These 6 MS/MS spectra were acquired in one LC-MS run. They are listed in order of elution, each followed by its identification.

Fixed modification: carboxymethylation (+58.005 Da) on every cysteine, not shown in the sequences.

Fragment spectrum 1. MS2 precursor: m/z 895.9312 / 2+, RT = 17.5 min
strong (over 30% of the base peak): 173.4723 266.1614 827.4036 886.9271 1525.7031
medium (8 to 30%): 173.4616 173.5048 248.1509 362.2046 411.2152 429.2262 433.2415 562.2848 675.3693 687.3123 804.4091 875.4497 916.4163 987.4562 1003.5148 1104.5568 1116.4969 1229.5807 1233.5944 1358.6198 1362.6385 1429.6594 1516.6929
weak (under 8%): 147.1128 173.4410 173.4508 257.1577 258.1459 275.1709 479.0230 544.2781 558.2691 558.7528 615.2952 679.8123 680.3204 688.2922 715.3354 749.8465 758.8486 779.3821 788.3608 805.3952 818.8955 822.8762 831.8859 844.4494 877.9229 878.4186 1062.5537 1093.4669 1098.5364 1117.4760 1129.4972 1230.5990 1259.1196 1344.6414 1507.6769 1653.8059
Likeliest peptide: HKYEETQAELEASQK, confident, 99%
Explained intensity: 77%; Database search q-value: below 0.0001; Observed mass: 1789.848 Da; Stretches of unproven order: none
Fragment assignments:
1525.7031: y13
266.1614: b2
886.9271: p-H2O++
827.4036: y14++
1362.6385: y12
248.1509: b2-H2O
433.2415: y4
875.4497: y8
1104.5568: y10
1429.6594: b12
1233.5944: y11
687.3123: b5
1358.6198: b11
362.2046: y3
1116.4969: b9
804.4091: y7
675.3693: y6
562.2848: y5
916.4163: b7
429.2262: b3
1229.5807: b10
987.4562: b8
1516.6929: b13
411.2152: b3-H2O
1003.5148: y9
558.2691: b4
822.8762: b14++
715.3354: b12++
275.1709: y2
788.3608: b6
758.8486: b13++
680.3204: b11++ isotope
679.8123: b11++
147.1128: y1
544.2781: y5-H2O
818.8955: y14-NH3++
1653.8059: y14
749.8465: b13-H2O++
615.2952: b10++
558.7528: b9++
258.1459: y2-NH3
1344.6414: y12-H2O

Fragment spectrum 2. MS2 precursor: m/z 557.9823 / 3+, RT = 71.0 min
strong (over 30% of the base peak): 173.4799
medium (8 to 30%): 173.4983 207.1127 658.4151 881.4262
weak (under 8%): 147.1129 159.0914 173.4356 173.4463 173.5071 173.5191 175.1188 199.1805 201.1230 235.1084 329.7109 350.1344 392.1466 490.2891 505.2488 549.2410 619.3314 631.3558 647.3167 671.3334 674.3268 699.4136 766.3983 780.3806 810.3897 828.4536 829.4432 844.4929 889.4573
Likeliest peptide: TKEVLQEWPLTTVK, fairly confident, 90%
Explained intensity: 11%; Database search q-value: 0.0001; Observed mass: 1670.925 Da; Stretches of unproven order: T1-Q6, P9-V13
Fragment assignments:
658.4151: y6
159.0914: imm. W
828.4536: b7
329.7109: y6++
844.4929: y7
147.1129: y1
699.4136: b6

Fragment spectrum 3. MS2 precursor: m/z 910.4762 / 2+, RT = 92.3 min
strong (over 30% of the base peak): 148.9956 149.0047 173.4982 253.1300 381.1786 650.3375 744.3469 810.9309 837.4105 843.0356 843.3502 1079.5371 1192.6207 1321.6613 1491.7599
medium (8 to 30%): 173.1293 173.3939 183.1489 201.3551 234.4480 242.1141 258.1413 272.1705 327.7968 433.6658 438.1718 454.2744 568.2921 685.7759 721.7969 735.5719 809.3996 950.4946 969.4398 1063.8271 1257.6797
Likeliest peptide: TVQGLEIELQSQLSM[Oxidation]K, fairly confident, 90%
Explained intensity: 27%; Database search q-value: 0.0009; Protein: Keratin 15 (KRT15, A0A8D1RBU8); Observed mass: 1818.938 Da; Stretches of unproven order: T1-Q3, G4-L5, Q10-L13, S14-K16
Fragment assignments:
1079.5371: y9
1192.6207: y10
1321.6613: y11
1491.7599: y13
381.1786: y3
837.4105: y7
173.1293: a2
950.4946: y8

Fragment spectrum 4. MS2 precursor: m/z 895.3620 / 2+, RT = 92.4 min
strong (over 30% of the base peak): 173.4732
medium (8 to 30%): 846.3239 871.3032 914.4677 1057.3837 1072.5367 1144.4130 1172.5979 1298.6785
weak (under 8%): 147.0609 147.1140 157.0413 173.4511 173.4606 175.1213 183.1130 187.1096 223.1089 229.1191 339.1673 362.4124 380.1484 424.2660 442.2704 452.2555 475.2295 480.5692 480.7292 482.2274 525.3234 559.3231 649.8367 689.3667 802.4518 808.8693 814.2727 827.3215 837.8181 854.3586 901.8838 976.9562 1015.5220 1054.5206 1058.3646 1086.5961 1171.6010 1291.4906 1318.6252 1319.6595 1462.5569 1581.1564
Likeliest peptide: LDVGNFSWGSECCTR, confident, 99%
Explained intensity: 20%; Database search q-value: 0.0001; Observed mass: 1788.709 Da; Stretches of unproven order: L1-D2, G4-N5, S10-T14
Fragment assignments:
1144.4130: y9
871.3032: y7
1057.3837: y8
1291.4906: y10
1462.5569: y12
814.2727: y6
482.2274: b5-NH3
175.1213: y1
229.1191: b2
Probable second peptide in the scan: ELGGLFVGTPEEPSLSR, 2+, precursor 894.46. Ions: y5 559.3231, y8 914.4677, y9 1015.5220, y10 1072.5367

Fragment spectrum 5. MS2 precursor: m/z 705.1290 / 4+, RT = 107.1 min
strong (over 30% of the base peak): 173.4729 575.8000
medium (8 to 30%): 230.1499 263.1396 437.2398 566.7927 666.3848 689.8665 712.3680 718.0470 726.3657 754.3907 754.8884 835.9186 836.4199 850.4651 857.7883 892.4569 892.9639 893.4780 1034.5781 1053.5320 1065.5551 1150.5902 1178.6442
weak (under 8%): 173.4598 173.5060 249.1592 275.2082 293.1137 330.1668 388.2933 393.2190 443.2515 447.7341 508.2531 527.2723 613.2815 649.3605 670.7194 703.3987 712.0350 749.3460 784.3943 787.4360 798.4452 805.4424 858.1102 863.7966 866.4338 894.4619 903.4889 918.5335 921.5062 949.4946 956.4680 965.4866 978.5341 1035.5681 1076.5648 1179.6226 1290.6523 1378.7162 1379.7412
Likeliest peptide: TKPPLEPGTILYEAELSQFAEDIKK, confident, 99%
Explained intensity: 39%; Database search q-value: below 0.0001; Observed mass: 2816.487 Da; Stretches of unproven order: T1-K2, P3-E6, P7-T9, A14-E15, A20-D22
Fragment assignments:
836.4199: y14++ isotope
892.9639: y15++ isotope
835.9186: y14++
1065.5551: y9
892.4569: y15++
666.3848: b6
437.2398: internal PPLE
230.1499: b2
754.8884: y13++ isotope
689.8665: y12++
850.4651: y7
1178.6442: y10
1034.5781: b10
718.0470: y19+++
754.3907: y13++
921.5062: b9
330.1668: internal ELS
1076.5648: y19++
649.3605: b6-NH3
703.3987: y6
903.4889: b9-H2O
978.5341: y8
275.2082: y2
1378.7162: y12
388.2933: y3
1290.6523: y11-NH3

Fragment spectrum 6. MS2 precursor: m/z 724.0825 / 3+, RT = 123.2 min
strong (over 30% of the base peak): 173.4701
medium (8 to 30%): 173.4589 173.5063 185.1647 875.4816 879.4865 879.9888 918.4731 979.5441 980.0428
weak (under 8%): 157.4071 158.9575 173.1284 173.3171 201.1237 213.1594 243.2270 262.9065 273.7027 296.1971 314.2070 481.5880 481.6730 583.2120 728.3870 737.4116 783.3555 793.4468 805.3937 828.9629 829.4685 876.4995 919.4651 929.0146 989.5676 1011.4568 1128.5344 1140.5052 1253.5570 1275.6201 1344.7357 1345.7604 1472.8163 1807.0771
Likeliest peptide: VLTVTAIQENLISALEEAKK, fairly confident, 90%
Explained intensity: 35%; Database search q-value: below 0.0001; Observed mass: 2169.226 Da; Stretches of unproven order: V1-L2, I7-Q8, E9-I12, S13-K20
Fragment assignments:
875.4816: y8
879.9888: y16++ isotope
185.1647: a2
980.0428: y18++ isotope
879.4865: y16++
979.5441: y18++
829.4685: y15++ isotope
213.1594: b2
296.1971: b3-H2O
929.0146: y17++
793.4468: y14++
828.9629: y15++
314.2070: b3
1344.7357: y12
728.3870: y13-NH3++

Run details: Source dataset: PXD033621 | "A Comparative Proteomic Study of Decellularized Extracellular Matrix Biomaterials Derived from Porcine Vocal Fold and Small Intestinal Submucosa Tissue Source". The sample comes from Sus scrofa. Vocal fold dECM made by NaCl lysis, nuclease and isopropanol washes, then cryomilling. Lysates run as a single stacking gel band, reduced with DTT, alkylated with iodoacetic acid, trypsin digested. Nano-LC C18 3 h gradient, Orbitrap Fusion, HCD top speed. Conditions of this sample: material: vocal fold; treatment: decellularized. The digesting enzyme was trypsin. The mass spectrometer was Orbitrap Fusion.